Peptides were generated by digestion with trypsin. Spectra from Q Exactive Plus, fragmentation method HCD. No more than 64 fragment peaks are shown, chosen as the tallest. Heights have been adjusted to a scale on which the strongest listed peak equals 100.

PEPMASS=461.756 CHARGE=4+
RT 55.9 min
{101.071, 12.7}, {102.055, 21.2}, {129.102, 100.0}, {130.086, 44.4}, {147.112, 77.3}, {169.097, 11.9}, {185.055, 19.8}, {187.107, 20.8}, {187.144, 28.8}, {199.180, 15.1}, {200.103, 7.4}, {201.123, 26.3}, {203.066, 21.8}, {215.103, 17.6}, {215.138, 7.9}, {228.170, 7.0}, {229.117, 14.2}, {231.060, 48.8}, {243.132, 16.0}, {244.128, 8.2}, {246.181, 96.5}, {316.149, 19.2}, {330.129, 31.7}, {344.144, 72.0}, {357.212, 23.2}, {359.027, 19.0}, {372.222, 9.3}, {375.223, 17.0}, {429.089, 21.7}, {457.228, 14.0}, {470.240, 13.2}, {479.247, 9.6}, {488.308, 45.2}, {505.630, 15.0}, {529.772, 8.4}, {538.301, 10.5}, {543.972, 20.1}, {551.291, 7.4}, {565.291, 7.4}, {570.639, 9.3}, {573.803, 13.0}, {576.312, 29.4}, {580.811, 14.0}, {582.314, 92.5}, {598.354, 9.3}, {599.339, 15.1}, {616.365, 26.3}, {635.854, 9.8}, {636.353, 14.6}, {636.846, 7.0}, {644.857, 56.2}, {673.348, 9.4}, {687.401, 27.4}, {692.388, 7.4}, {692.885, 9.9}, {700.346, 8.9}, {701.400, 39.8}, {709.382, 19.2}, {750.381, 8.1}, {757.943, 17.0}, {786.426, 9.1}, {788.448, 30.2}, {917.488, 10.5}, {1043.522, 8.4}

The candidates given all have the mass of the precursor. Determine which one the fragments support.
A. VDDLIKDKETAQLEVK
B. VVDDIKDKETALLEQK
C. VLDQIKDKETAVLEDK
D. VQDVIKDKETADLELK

The answer is A. Count of matched b and y ions: 17 for A, 2 for B, 2 for C and 2 for D.

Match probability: 99%
Peak identities: 101.071: Imm-Q, 102.055: Imm-E, 129.102: y1-H2O, 130.086: y1-NH3, 147.112: y1, 187.107: a2, 200.103: internal-AQ, 201.123: internal-DL-CO, 203.066: internal-DD-CO, 215.103: b2, 215.138: internal-LE-CO, 228.170: y2-H2O, 229.117: internal-DL, 231.060: internal-DD, 243.132: internal-LE, 244.128: internal-KD, 246.181: y2, 330.129: b3, 344.144: internal-DDL, 357.212: y3-H2O, 372.222: internal-KDK, 375.223: y3, 457.228: internal-DDLI, 488.308: y4, 505.630: y13(3+), 543.972: y14(3+), 580.811: y10(2+), 582.314: y15(3+), 598.354: y5-H2O, 599.339: y5-NH3, 616.365: y5, 635.854: y11-H2O(2+), 636.353: y11-H2O(2+) 13C, 644.857: y11(2+), 687.401: y6, 692.388: y12-H2O(2+), 692.885: y12-NH3(2+), 701.400: y12(2+), 757.943: y13(2+), 788.448: y7, 917.488: y8